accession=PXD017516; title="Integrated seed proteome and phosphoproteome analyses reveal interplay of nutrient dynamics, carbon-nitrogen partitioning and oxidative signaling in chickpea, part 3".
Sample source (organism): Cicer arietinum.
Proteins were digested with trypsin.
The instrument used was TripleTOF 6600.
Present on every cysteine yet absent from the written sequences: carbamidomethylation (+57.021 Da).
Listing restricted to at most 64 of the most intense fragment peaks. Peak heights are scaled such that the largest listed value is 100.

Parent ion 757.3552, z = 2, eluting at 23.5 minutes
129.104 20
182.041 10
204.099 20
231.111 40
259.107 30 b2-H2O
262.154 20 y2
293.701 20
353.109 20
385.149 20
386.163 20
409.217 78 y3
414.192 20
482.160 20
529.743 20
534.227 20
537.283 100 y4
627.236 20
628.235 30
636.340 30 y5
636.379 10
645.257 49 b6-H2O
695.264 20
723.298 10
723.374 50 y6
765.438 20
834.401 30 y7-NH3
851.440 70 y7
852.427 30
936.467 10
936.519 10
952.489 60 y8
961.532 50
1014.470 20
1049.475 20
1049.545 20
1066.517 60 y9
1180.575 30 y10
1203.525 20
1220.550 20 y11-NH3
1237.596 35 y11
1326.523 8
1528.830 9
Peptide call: EFGNNTQSVQFSR [almost certain, 99%]
Modifications: none | Elemental formula: C64H96N20O23 | Theoretical neutral mass: 1512.6957 Da | Backbone bonds with an ion: 10 of 12 | Observed mass: 1512.696 Da | Order not shown by the fragments: E1-F2, S12-R13